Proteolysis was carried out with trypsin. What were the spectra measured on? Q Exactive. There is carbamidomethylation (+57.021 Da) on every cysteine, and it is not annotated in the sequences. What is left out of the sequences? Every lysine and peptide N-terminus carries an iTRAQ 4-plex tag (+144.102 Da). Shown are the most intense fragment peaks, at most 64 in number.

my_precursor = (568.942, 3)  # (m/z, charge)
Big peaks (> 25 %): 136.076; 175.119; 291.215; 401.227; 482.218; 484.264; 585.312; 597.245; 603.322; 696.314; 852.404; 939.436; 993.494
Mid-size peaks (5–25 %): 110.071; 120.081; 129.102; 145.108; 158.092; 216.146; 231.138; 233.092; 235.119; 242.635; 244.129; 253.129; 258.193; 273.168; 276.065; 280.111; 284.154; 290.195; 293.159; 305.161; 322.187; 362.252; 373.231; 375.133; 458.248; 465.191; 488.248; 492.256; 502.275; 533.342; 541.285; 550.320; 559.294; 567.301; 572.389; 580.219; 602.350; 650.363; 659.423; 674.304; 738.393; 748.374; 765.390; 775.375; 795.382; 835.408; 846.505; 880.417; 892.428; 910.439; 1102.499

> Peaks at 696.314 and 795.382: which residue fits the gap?
With a residue mass of 99.068, valine (V) matches the gap of 99.068.

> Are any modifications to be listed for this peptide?
Nope.

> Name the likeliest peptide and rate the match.
AGQTTYSGVVDCFR, very high, 99%

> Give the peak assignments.
136.076 [Y immonium]; 696.314 [y5]; 482.218 [y3]; 597.245 [y4]; 585.312 [b5-H2O]; 939.436 [y8]; 175.119 [y1]; 852.404 [y7]; 401.227 [b3]; 484.264 [b4-H2O]; 603.322 [b5]; 145.108 [cleaved tag]; 502.275 [b4]; 910.439 [b8]; 795.382 [y6]; 120.081 [F immonium]; 892.428 [b8-H2O]; 1102.499 [y9]; 305.161 [y2-NH3]; 158.092 [y1-NH3]; 465.191 [y3-NH3]; 373.231 [a3]; 748.374 [b6-H2O]; 322.187 [y2]; 580.219 [y4-NH3]; 216.146 [b1]; 835.408 [b7-H2O]; 276.065 [int(DC)]; 375.133 [int(VDC)]; 244.129 [int(SGV)]; 273.168 [b2]

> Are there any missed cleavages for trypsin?
Zero missed sites.

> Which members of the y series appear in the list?
y1, y2, y3, y4, y5, y6, y7, y8 and y9.